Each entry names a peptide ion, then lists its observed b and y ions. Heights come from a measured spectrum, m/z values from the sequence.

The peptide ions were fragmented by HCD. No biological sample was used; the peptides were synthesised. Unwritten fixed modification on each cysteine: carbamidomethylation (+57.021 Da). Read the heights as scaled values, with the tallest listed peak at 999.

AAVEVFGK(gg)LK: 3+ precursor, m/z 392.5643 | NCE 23
143.081 <360> "b2" | 147.113 <70> "y1" | 242.150 <130> "b3" | 251.671 <40> "y3++" | 260.197 <150> "y2" | 280.182 <40> "y4++" | 353.716 <230> "y5++" | 371.193 <350> "b4" | 403.250 <120> "y6++" | 467.771 <100> "y7++" |
470.261 <230> "b5" | 502.335 <190> "y3" | 517.306 <230> "y8++" | 552.824 <60> "y9++" | 559.356 <999> "y4" | 617.329 <10> "b6" | 706.425 <739> "y5" | 805.493 <500> "y6" | 934.536 <170> "y7"

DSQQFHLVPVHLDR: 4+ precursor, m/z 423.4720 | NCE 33
175.119 <440> "y1" | 203.066 <140> "b2" | 246.142 <20> "y6+++" | 270.648 <859> "y4++" | 290.146 <170> "y2" | 320.182 <70> "y5++" | 362.545 <290> "y9+++" | 368.709 <999> "y6++" | 403.230 <799> "y3" | 411.568 <140> "y10+++" |
418.243 <160> "y7++" | 454.254 <20> "y11+++" | 474.785 <40> "y8++" | 525.951 <20> "y13+++" | 540.289 <909> "y4" | 543.314 <110> "y9++" | 616.849 <20> "y10++" | 639.357 <200> "y5" | 736.410 <989> "y6" | 835.478 <140> "y7" |
948.562 <90> "y8"

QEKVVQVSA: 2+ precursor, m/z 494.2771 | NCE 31
177.087 <999> "y2" | 258.108 <60> "b2" | 276.155 <100> "y3" | 356.703 <110> "b6++" | 386.203 <90> "b3" | 404.214 <20> "y4" | 406.237 <20> "b7++" | 485.272 <230> "b4" | 584.340 <170> "b5" | 712.399 <310> "b6" |
730.446 <40> "y7" | 811.467 <120> "b7"

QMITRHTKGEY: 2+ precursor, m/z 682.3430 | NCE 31
182.081 <164> "y1" | 260.106 <253> "b2" | 368.145 <63> "y3" | 373.190 <101> "b3" | 496.240 <354> "y4" | 498.774 <493> "b8++" | 527.285 <228> "b9++" | 552.793 <89> "y9++" | 591.806 <999> "b10++" | 597.288 <139> "y5" |
618.314 <177> "y10++" | 630.339 <126> "b5" | 734.347 <139> "y6" | 767.398 <215> "b6" | 868.446 <190> "b7" | 890.448 <101> "y7" | 991.496 <341> "y8" | 996.541 <152> "b8" | 1104.580 <379> "y9"

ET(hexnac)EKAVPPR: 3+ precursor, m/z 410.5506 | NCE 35
175.119 <290> "y1" | 272.172 <150> "y2" | 334.216 <70> "y6++" | 369.224 <999> "y3" | 468.293 <430> "y4" | 539.330 <889> "y5" | 667.425 <310> "y6" | 796.468 <190> "y7"

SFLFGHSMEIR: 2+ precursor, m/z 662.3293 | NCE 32
175.119 <150> "y1" | 235.108 <819> "b2" | 288.203 <350> "y2" | 348.192 <340> "b3" | 386.692 <220> "y6++" | 415.203 <180> "y7++" | 417.246 <40> "y3" | 488.737 <370> "y8++" | 545.279 <330> "y9++" | 548.286 <110> "y4" |
618.813 <70> "y10++" | 635.318 <460> "y5" | 689.341 <40> "b6" | 772.377 <300> "y6" | 776.373 <40> "b7" | 829.398 <999> "y7" | 976.467 <889> "y8" | 1036.456 <70> "b9" | 1089.551 <300> "y9"

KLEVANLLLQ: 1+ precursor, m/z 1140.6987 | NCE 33
147.076 <120> "y1" | 242.186 <90> "b2" | 260.160 <40> "y2" | 371.229 <220> "b3" | 470.297 <250> "b4" | 541.334 <460> "b5" | 655.377 <270> "b6" | 768.461 <919> "b7" | 881.545 <999> "b8" | 994.630 <559> "b9"

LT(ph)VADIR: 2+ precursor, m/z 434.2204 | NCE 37
175.119 <160> "y1" | 288.203 <999> "y2" | 403.230 <60> "y3" | 474.267 <180> "y4" | 573.336 <120> "y5"